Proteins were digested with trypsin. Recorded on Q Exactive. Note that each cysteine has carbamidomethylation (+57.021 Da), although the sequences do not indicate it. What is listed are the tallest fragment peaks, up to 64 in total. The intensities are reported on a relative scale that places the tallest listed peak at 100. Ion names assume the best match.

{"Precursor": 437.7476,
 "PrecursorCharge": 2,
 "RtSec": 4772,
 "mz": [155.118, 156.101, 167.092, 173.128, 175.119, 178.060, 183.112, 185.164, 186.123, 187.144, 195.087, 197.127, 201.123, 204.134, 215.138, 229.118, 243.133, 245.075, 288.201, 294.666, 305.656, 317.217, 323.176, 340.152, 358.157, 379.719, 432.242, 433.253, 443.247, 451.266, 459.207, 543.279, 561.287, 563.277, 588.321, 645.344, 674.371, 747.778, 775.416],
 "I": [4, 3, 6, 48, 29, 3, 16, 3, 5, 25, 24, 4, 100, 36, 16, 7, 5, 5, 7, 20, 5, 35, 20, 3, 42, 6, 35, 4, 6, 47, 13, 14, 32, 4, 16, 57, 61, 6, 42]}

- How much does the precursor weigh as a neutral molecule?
  Neutral mass: 873.481 Da; formula: (m/z − 1.00728) × 2.

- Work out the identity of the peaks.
  173.128 (a2+), 183.112 (b2-H2O+), 186.123 (y2-H2O+), 187.144 (int(TL-CO)), 197.127 (int(TL-H2O)), 201.123 (b2+), 204.134 (y2+), 215.138 (int(TL)), 229.118 (int(DL)), 243.133 (int(LE)), 245.075 (int(ED)), 317.217 (y3+), 340.152 (int(LED-H2O)), 358.157 (int(LED)), 432.242 (y4+), 443.247 (b4+), 459.207 (int(TLED)), 543.279 (y5-H2O+), 561.287 (y5+), 674.371 (y6+), 775.416 (y7+)

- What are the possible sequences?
  VTLEDLGK, probability 0.99

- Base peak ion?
  Identity of m/z 201.123: b2+ - the first 2 residues (VT), charge 1+.